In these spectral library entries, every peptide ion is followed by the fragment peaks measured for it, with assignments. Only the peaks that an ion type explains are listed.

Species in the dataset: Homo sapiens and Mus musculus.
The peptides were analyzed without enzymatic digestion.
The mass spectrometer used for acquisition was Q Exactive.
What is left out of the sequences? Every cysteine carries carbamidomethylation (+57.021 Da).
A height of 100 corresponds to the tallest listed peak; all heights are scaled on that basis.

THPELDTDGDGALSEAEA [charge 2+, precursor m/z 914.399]
102.055/4 = immonium E
201.087/62 = y2-H2O
201.124/4 = internal LS
217.081/14 = internal DT
219.098/10 = y2
239.113/21 = b2
288.118/11 = internal SEA
290.133/11 = y3
417.161/15 = internal SEAE
560.729/8 = b11-H2O 2+
578.296/8 = b5
661.801/8 = b13 2+
671.285/7 = internal PELDTD
693.316/8 = b6
909.407/15 = b8
1081.442/11 = b10
1138.453/58 = b11
1181.504/8 = a12
1209.510/100 = b12
1322.577/16 = b13
1538.680/10 = b15
P(correct): 99%

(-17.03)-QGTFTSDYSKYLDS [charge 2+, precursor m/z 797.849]
101.070/5 = immonium Q
106.050/10 = y1
120.081/100 = immonium F
136.076/47 = immonium Y
203.066/18 = y2-H2O
216.134/13 = internal SK
221.076/25 = y2
221.128/16 = internal TF-CO
229.118/9 = internal LD
231.113/7 = internal TF-H2O
249.123/9 = internal TF
249.160/6 = internal YL-CO
277.155/5 = internal YL
379.198/6 = internal YSK
389.181/21 = a4
417.177/13 = b4
453.161/5 = internal SDYS
500.213/34 = b5-H2O
518.225/41 = b5
581.258/7 = y10-NH3 2+
587.244/9 = b6-H2O
607.309/7 = y5-H2O
625.318/7 = y5
702.269/9 = b7-H2O
712.350/10 = y6
720.282/13 = b7
857.404/10 = y7-H2O
875.417/8 = y7
883.340/8 = b8
970.368/6 = b9
972.424/16 = y8-H2O
990.435/6 = y8
1077.474/14 = y9
1243.535/13 = b11-H2O
1244.523/5 = b11-NH3
1261.531/33 = b11
1374.613/11 = b12
P(correct): 99%

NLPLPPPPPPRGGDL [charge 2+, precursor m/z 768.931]
183.149/4 = internal LP-CO
195.112/3 = internal PP
200.138/6 = a2
211.143/5 = internal LP
228.133/4 = b2
325.185/11 = b3
410.272/1 = a4
421.241/1 = b4-NH3
438.268/1 = b4
711.372/2 = y7
808.427/8 = y8
905.479/29 = y9
1002.531/25 = y10
1099.583/100 = y11
1309.713/4 = y13
P(correct): 99%

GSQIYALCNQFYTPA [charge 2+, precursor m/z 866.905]
101.069/14 = immonium Q
120.081/9 = immonium F
133.042/2 = immonium C(cam)
136.075/13 = immonium Y
171.113/2 = internal TP-CO
187.107/100 = y2
199.107/4 = internal TP
216.097/2 = internal SQ
243.108/3 = internal NQ
255.108/5 = b3-H2O
273.118/11 = b3
275.080/2 = internal CN
288.155/15 = y3
358.206/3 = a4
386.202/6 = b4
390.177/2 = internal NQF
403.139/4 = internal CNQ
433.207/2 = y4-H2O
549.261/2 = b5
550.207/3 = internal CNQF
602.291/3 = b6-H2O
620.304/5 = b6
715.378/2 = b7-H2O
1135.510/2 = b10
P(correct): 99%

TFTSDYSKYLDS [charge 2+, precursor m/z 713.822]
106.050/5 = y1
120.081/12 = immonium F
136.075/12 = immonium Y
161.091/3 = internal TS-CO
171.076/3 = internal TS-H2O
189.086/3 = internal TS
203.065/6 = y2-H2O
216.133/8 = internal SK
221.077/12 = y2
221.127/100 = a2
229.117/3 = internal LD
249.122/38 = b2
249.158/2 = internal YL-CO
277.154/2 = internal YL
286.102/4 = internal TSD-H2O
304.112/4 = internal TSD
332.157/3 = b3-H2O
350.169/7 = b3
366.128/3 = internal SDY
379.195/4 = internal YSK
392.179/2 = internal YLD
467.176/2 = internal TSDY
492.278/2 = internal SKYL
520.277/3 = internal KYLD
534.215/2 = b5-H2O
607.307/5 = y5-H2O
625.318/8 = y5
697.279/2 = b6-H2O
857.396/6 = y7-H2O
875.409/9 = y7
930.424/5 = b8
972.422/8 = y8-H2O
990.433/8 = y8
1075.462/4 = b9-H2O
1077.471/12 = y9
1093.477/9 = b9
1160.515/9 = y10-H2O
1178.517/25 = y10
1206.561/4 = b10
1303.576/5 = b11-H2O
P(correct): 99%